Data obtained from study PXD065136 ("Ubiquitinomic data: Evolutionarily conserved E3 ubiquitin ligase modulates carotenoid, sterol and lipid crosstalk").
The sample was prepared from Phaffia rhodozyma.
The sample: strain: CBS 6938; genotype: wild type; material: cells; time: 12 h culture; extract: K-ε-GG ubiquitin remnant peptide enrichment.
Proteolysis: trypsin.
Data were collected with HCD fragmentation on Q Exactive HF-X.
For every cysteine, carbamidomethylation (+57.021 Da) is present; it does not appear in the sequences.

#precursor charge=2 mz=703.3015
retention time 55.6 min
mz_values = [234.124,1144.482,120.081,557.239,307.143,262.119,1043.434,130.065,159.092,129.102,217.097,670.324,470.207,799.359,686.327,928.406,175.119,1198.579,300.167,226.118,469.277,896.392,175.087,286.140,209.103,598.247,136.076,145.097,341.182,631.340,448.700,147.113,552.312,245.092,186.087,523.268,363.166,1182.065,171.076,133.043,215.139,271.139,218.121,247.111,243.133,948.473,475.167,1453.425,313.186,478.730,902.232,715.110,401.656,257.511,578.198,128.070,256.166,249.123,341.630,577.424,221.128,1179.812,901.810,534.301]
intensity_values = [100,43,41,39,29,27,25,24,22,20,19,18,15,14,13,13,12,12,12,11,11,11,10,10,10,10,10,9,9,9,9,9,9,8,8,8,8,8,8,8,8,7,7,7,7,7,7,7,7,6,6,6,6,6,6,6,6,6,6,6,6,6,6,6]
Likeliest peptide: NFTDEEISYCK
Confidence in the match: confident, 99%
Theoretical neutral mass: 1404.5867 Da; Error: +1.2 ppm; Backbone bonds with an ion: 9 of 10; Species: Phaffia rhodozyma; Neutral mass: 1404.588 Da
Assigned peaks: immonium F 120.081, y1-H2O 129.102, immonium C(cam) 133.043, immonium Y 136.076, y1 147.113, int. EI-CO 215.139, int. FT-CO 221.128, a2 234.124, int. EI 243.133, b2-NH3 245.092, int. FT 249.123, b2 262.119, y2 307.143, b3 363.166, y3 470.207, int. TDEE 475.167, y4 557.239, y5 670.324, y6 799.359, y7 928.406, y8 1043.434, y9 1144.482